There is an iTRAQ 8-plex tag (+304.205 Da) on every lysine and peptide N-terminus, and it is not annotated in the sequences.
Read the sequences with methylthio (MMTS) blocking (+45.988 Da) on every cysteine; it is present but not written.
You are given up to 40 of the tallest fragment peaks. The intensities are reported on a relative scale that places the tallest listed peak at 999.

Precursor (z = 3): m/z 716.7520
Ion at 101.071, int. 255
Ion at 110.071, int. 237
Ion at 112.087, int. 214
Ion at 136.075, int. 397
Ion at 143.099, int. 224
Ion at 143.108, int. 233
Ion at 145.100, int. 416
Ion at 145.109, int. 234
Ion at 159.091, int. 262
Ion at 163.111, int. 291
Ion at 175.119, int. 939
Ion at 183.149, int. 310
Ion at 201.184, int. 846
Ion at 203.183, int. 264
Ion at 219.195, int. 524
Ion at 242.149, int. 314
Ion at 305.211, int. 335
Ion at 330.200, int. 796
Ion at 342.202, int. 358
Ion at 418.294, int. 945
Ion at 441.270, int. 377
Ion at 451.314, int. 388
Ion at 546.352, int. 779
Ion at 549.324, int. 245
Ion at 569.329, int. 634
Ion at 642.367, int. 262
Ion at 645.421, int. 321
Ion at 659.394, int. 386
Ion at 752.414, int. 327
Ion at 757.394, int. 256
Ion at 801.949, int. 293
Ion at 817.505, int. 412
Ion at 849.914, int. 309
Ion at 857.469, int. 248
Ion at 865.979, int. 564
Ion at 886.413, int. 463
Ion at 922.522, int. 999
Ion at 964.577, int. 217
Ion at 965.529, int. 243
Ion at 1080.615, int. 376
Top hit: LQVTAFSPLIDTINRR 0.99
Modifications: only the fixed ones
Molecular formula: C89[13C]7H162N27[15N]O27
Error: -1.3 ppm
Share of listed intensity explained: 52%
Source protein: Alpha/beta hydrolase fold-3 domain-containing protein (A0A3B6C1L9)
Taxon: Triticum aestivum
Measured neutral mass: 2147.234 Da
Stretches of unproven order: T4-A5, P8-D11, T12-R15
Peaks accounted for:
- imm Q, 101.071
- imm R-17, 112.087
- y1, 175.119
- whole tag, 305.211
- y5^2+, 330.200
- internal LID, 342.202
- b1, 418.294
- b2, 546.352
- y9^2+, 549.324
- y5-17, 642.367
- b3, 645.421
- y5, 659.394
- y13^2+, 752.414
- y6-17, 757.394
- y14^2+, 801.949
- b5, 817.505
- y15-17^2+, 857.469
- y15^2+, 865.979
- b6, 964.577
- y9-17, 1080.615

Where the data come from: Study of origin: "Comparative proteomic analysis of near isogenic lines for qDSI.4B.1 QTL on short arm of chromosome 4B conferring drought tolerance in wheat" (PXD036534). Material from Triticum aestivum was analysed. Sample details: strain: near-isogenic line pair qDSI.4B.1-8; material: flag leaf; time: 7 days after anthesis; fraction: 8. Digestion enzyme: trypsin. Recorded on Q Exactive HF.